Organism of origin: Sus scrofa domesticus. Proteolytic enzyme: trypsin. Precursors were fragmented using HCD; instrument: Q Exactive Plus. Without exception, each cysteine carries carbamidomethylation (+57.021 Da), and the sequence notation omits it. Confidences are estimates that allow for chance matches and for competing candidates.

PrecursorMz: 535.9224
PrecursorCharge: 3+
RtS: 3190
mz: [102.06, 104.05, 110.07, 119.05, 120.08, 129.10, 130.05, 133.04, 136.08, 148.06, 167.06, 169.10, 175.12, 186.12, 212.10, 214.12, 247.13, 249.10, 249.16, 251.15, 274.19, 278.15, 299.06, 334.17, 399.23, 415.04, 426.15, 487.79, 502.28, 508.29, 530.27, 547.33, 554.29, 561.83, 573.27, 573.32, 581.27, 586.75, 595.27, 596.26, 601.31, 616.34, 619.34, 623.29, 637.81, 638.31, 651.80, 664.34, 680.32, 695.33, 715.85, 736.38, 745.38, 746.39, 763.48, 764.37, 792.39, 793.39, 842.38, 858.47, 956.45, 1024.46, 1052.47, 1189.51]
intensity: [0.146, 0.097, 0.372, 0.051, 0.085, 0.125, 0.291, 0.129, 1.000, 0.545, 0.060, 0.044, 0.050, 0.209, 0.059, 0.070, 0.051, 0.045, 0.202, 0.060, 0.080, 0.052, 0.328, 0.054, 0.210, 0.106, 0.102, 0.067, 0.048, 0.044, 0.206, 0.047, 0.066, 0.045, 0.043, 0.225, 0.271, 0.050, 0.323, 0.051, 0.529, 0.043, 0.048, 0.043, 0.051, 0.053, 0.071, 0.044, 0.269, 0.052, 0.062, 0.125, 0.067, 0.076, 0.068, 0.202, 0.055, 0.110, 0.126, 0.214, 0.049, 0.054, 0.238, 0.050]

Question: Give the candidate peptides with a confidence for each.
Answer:
1) RLEMAYCQHIGVE	near certain, 99%

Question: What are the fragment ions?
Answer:
102.06 → imm(E)
104.05 → imm(M)
110.07 → imm(H)
130.05 → y1-H2O
133.04 → imm(C(cam))
136.08 → imm(Y)
148.06 → y1
247.13 → y2
251.15 → HI internal
399.23 → b3
426.15 → CQH internal
502.28 → a4
530.27 → b4
554.29 → y5
573.32 → a5
586.75 → b9-NH3++
595.27 → b9++
601.31 → b5
651.80 → b10++
664.34 → y6-H2O
680.32 → b11++
736.38 → a6
764.37 → b6
842.38 → y7
1024.46 → a8
1052.47 → b8
1189.51 → b9

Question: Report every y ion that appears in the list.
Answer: y1, y2, y5 and y7.